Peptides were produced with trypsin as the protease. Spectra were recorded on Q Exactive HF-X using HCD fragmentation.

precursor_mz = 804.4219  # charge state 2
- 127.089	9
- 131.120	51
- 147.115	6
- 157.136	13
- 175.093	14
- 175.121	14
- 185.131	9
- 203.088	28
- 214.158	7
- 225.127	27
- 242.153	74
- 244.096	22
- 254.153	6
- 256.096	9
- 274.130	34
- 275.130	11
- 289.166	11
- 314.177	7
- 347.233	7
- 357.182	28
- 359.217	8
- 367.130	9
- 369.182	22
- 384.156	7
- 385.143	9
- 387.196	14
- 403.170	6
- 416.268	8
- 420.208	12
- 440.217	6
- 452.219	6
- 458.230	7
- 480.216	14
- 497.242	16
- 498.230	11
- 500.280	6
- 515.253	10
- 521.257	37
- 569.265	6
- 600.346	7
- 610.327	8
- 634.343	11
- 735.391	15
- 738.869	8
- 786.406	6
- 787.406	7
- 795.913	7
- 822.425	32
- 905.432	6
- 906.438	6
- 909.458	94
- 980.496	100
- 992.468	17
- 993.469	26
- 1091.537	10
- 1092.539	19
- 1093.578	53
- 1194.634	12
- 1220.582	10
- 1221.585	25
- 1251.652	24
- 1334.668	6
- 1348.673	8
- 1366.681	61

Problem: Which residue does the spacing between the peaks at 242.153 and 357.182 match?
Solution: Gap: 115.029 | Match: aspartate (D) | Residue mass: 115.027

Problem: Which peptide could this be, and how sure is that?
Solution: LQDGTLASSTITMNR (99%)

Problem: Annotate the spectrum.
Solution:
- 980.496: y9
- 909.458: y8
- 242.153: b2
- 1366.681: y13
- 1093.578: y10
- 521.257: y4
- 822.425: y7
- 357.182: b3
- 225.127: b2-NH3
- 1251.652: y12
- 244.096: internal QD
- 497.242: b5-H2O
- 735.391: y6
- 175.121: y1
- 157.136: internal LA-CO
- 420.208: y3
- 1194.634: y11
- 289.166: y2
- 634.343: y5
- 498.230: b5-NH3
- 515.253: b5
- 185.131: internal LA
- 1348.673: y13-H2O
- 610.327: b6-H2O
- 738.869: y14-H2O^2+
- 214.158: a2
- 786.406: b8
Probable co-eluting peptide: AMAIEVSDEQGESLK [z=2] - y1 147.115, b2 203.088, y3 347.233, y8 905.432, y9 992.468, y10 1091.537, y11 1220.582